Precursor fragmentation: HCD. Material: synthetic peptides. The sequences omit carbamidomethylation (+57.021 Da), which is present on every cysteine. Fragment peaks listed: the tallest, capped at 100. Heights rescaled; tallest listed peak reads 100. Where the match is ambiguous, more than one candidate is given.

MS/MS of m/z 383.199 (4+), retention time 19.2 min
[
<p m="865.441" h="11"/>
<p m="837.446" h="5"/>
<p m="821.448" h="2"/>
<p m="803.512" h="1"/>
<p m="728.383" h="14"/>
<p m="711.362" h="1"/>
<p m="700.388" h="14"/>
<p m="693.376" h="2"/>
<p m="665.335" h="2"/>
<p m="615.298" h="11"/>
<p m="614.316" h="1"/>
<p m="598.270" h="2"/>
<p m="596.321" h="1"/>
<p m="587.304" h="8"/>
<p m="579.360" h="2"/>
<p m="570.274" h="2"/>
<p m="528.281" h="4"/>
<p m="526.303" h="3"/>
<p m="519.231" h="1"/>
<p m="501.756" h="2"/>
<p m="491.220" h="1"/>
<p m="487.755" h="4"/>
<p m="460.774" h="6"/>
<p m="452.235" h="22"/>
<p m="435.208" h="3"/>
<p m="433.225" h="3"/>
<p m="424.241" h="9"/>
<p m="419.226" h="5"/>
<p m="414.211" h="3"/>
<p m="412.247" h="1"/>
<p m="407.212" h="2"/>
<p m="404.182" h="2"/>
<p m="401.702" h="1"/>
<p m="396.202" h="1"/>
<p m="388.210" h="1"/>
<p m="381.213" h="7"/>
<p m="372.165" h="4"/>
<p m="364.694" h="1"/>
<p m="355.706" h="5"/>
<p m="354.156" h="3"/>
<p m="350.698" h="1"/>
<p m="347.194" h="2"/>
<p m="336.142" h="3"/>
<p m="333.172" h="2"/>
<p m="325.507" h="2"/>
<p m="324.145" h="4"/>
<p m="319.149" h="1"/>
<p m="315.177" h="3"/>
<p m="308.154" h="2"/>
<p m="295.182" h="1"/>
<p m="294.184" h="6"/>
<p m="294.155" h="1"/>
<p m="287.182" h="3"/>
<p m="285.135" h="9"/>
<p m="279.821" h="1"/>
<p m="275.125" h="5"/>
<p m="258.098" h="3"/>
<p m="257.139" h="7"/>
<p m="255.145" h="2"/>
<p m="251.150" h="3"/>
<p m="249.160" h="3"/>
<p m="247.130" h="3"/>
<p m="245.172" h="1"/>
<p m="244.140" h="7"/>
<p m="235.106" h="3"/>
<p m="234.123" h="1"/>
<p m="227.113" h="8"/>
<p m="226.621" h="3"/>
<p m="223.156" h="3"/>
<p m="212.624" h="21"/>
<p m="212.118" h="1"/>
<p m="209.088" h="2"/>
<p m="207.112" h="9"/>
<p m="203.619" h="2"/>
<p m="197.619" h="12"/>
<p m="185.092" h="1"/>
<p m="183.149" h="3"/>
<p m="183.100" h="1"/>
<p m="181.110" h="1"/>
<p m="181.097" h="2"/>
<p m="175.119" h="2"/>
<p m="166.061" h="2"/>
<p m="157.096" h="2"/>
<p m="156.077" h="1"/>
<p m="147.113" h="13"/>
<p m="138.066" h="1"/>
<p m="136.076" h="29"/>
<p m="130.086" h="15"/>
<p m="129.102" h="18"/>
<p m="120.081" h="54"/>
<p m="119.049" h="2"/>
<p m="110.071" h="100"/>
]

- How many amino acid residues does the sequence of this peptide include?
  It contains 12 residues.

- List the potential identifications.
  {"SRAHYLHHFSFK": "very strong"}

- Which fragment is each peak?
  110.071 immonium H, 120.081 immonium F, 136.076 immonium Y, 452.235 b4, 129.102 y1-H2O, 130.086 y1-NH3, 700.388 a6, 728.383 b6, 147.113 y1, 865.441 b7, 615.298 b5, 207.112 int. FS-CO, 285.135 int. HF, 424.241 a4, 227.113 b2-NH3, 587.304 a5, 244.140 b2, 381.213 y3, 257.139 int. HF-CO, 294.184 y2, 275.125 int. HH, 837.446 a7, 528.281 y4, 372.165 int. AHY, 315.177 b3, 287.182 a3, 226.621 b4^2+, 433.225 b7^2+, 251.150 int. LH, 223.156 int. LH-CO, 435.208 b4-NH3, 247.130 int. HH-CO, 414.211 int. HYL, 235.106 int. FS, 665.335 y5, 308.154 b5^2+, 598.270 b5-NH3, 333.172 y5^2+, 501.756 b8^2+, 401.702 y6^2+, 388.210 int. LHH, 364.694 b6^2+, 519.231 int. HFSF, 711.362 b6-NH3

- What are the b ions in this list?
  b2, b3, b4, b5, b6, b7 and b8.

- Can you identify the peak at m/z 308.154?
  m/z 308.154 is assigned as b5^2+, that is, the first 5 residues (SRAHY), charge 2+.

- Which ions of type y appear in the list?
  y1, y2, y3, y4, y5 and y6.

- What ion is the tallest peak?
  The annotation at m/z 110.071 is immonium H, which stands for the immonium ion of histidine.